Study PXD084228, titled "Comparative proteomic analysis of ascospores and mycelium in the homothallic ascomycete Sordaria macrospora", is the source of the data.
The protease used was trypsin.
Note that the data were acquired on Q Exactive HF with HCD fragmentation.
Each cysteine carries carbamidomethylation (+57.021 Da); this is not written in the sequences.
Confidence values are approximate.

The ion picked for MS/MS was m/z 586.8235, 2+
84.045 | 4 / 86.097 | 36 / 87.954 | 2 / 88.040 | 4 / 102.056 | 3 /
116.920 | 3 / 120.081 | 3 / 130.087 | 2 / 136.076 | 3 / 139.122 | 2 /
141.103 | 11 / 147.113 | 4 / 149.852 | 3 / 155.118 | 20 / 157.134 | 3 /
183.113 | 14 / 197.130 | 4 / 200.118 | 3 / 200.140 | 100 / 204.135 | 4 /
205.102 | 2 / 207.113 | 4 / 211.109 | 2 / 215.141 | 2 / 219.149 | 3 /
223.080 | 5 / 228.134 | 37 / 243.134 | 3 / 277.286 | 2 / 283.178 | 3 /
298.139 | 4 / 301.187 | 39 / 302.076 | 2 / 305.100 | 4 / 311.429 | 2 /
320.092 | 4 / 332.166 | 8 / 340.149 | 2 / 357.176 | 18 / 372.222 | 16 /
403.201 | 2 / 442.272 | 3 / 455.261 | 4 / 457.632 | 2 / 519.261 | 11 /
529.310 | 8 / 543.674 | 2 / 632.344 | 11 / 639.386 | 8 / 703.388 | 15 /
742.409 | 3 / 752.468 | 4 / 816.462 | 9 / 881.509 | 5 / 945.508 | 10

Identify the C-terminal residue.
K (lysine).

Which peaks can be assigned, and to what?
ion	m/z
y1 +K	147.113
y2 +G	204.135
y3 +P	301.187
y4 +A	372.222
y5 +M[Oxidation]	519.261
y6 +I	632.344
y7 +A	703.388
y8 +I	816.462
y9 +E	945.508
b2 +NI	228.134
b3 +E	357.176
y1-NH3	130.087
y3-H2O	283.178
y5-CH4SO	455.261
y7-CH4SO	639.386
y8-CH4SO	752.468
y9-CH4SO	881.509
b2-NH3	211.109
b3-NH3	340.149
a2	200.140
internal-IE-CO	215.141
internal-IE	243.134
internal-AIM[Oxidation]	332.166
internal-AIM[Oxidation]A	403.201
imm(E-H2O)	84.045
imm(L/I)	86.097
imm(E)	102.056

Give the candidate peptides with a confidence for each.
NIEIAIM[Oxidation]APGK (confidence 0.99)